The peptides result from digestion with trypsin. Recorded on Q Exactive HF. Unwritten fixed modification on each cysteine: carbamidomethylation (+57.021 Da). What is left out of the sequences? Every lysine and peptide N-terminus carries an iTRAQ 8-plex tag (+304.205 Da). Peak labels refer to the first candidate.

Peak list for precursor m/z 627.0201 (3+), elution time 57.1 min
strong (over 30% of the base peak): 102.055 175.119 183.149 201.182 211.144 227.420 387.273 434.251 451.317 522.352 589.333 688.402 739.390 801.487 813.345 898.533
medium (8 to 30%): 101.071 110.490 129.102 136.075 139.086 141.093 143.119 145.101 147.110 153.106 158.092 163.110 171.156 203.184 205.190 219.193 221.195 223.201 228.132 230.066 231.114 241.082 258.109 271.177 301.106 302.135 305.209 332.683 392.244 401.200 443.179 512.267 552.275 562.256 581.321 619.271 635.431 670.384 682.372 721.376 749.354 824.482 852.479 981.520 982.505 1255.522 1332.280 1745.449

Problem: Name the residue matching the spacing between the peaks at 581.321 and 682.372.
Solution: The spacing of 101.051 matches threonine (T), whose residue mass is 101.048.

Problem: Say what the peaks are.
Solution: 175.119: y1, 387.273: y3, 589.333: y5, 688.402: y6, 801.487: y7, 898.533: y8, 434.251: b1, 581.321: b2, 682.372: b3, 739.390: b4, 852.479: b5, 981.520: b6, 158.092: y1-NH3, 271.177: y2-NH3, 670.384: y6-H2O, 392.244: y7-H2O^2, 721.376: b4-H2O, 824.482: a5, 302.135: internal VSD, 102.055: imm E

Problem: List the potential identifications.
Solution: EFTGLEPIVSDVIR, confident, 99%